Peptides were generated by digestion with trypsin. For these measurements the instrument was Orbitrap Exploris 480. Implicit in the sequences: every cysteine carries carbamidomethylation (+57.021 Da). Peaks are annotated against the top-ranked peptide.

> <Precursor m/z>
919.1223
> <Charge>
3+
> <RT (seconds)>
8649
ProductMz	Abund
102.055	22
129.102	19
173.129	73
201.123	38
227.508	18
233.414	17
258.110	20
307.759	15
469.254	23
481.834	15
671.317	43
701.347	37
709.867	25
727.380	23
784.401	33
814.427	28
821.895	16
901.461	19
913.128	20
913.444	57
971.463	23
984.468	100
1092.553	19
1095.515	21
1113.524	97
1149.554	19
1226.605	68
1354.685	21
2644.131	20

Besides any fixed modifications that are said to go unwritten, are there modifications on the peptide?
No modifications to list.

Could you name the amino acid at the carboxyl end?
R, arginine.

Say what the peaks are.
{"469.254": "y3", "671.317": "y5", "784.401": "y6", "913.444": "y7", "984.468": "y8", "1113.524": "y9", "1226.605": "y10", "1354.685": "y11", "971.463": "y16^2", "1149.554": "y19^2", "201.123": "b2", "701.347": "b6", "814.427": "b7", "901.461": "b8", "1095.515": "y9-H2O", "173.129": "a2", "913.128": "parent-H2O^3", "258.110": "internal EQ", "102.055": "immonium E"}

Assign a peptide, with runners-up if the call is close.
SLEQDKLSDKEQQLEAELSDFFR, 99%

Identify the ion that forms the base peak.
At m/z 984.468: y8, corresponding to the last 8 residues (AELSDFFR), charge 1+.

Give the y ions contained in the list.
y3, y5, y6, y7, y8, y9, y10, y11, y16 and y19.

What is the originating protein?
Small ribosomal subunit protein uS2m (MRP4, P32902), residues 76 to 98.